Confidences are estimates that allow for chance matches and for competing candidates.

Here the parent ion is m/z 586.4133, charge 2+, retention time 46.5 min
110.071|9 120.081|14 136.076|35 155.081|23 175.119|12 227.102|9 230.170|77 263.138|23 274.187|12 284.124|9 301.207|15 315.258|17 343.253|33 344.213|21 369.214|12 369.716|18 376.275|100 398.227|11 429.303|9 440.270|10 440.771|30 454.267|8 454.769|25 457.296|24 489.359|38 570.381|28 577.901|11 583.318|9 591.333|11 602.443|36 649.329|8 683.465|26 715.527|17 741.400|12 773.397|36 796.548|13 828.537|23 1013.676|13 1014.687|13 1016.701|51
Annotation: 376.275 y1 +K[TMT6plex], 489.359 y2 +L, 602.443 y3 +L, 715.527 y4 +L, 344.213 b2 +[TMT6plex]-GG, 457.296 b3 +L, 570.381 b4 +L, 683.465 b5 +L, 796.548 b6 +L, 429.303 a3, 577.901 p-NH3^2+, 230.170 whole tag
Suggested sequence: [TMT6plex]-GGLLLLK[TMT6plex]
Confidence: 50%
Other possibilities: [TMT6plex]-AVGLLLK[TMT6plex] [15%]; something else [35%]
Another sequence also explains some of the peaks.

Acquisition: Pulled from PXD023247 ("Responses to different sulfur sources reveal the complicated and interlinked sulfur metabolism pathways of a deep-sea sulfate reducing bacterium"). The sample under study is from Oceanidesulfovibrio marinus. The sample: run type: fraction series; strain: CS1; material: cells. Peptides were produced with trypsin as the protease. Run on Q Exactive Plus, fragmented with HCD.